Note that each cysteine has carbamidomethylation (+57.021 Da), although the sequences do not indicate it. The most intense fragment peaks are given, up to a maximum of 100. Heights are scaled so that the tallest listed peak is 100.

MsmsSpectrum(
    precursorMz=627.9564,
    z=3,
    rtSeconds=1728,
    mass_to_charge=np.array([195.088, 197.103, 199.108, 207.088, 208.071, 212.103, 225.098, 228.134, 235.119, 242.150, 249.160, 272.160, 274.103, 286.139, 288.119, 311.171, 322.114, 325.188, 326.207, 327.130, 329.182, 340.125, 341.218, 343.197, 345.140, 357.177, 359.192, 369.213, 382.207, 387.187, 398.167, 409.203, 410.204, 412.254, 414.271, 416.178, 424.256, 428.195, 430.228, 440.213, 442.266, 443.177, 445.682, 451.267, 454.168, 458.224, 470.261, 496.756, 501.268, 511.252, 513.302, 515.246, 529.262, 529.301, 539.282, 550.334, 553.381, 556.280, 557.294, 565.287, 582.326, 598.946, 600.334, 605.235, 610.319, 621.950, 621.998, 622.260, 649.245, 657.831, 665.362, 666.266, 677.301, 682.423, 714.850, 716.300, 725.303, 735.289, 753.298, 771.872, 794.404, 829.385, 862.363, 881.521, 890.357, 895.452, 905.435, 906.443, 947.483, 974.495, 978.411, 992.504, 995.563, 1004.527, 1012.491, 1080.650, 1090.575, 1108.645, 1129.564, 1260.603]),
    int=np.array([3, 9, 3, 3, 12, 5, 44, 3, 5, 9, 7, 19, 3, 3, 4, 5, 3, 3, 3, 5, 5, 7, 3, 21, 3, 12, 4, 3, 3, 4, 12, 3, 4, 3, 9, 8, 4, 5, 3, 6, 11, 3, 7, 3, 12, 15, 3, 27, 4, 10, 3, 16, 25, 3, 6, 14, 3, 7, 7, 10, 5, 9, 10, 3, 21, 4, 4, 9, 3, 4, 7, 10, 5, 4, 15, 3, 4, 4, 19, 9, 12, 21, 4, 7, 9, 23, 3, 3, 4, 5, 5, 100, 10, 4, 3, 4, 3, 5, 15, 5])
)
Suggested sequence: SHDNPAMHPTEDVYIR
Probability correct: 0.99
Mods: none
Monoisotopic mass: 1880.8475 Da
Intensity explained: 53%
Protein match: Putative complex I protein (CTHT_0052220, G0SDL6)
Taxon: Chaetomium thermophilum
Precursor neutral mass: 1880.847 Da
Stretches of unproven order: P5-A6, Y14-R16
Fragment assignments: {"y_3": 451.267, "y_4": 550.334, "y_5": 665.362, "y_6": 794.404, "y_7": 895.452, "y_8": 992.504, "y_8(2+)": 496.756, "y_9": 1129.564, "y_9(2+)": 565.287, "y_10": 1260.603, "y_12(2+)": 714.850, "y_13(2+)": 771.872, "y_14(2+)": 829.385, "y_15(3+)": 598.946, "b_2": 225.098, "b_3": 340.125, "b_4": 454.168, "b_6": 622.260, "b_7": 753.298, "b_8": 890.357, "b_8(2+)": 445.682, "b_13(2+)": 716.300, "y_8-H2O": 974.495, "y_9-H2O(2+)": 556.280, "b_2-H2O": 207.088, "b_3-H2O": 322.114, "b_6-NH3": 605.235, "b_7-H2O": 735.289, "a_2": 197.103, "a_7": 725.303, "a_8": 862.363, "precursor-H2O(3+)": 621.950, "internal PT": 199.108, "internal NP": 212.103, "internal HP": 235.119, "internal DNP": 327.130, "internal DNPA": 398.167, "internal PTED": 443.177}

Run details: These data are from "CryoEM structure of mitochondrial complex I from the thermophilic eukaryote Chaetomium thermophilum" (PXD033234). The sample is from Thermochaetoides thermophila. Conditions of this sample: material: purified mitochondrial complex I. The protein sample was treated with trypsin for digestion. MS instrument: Orbitrap Fusion Lumos | fragmentation: HCD.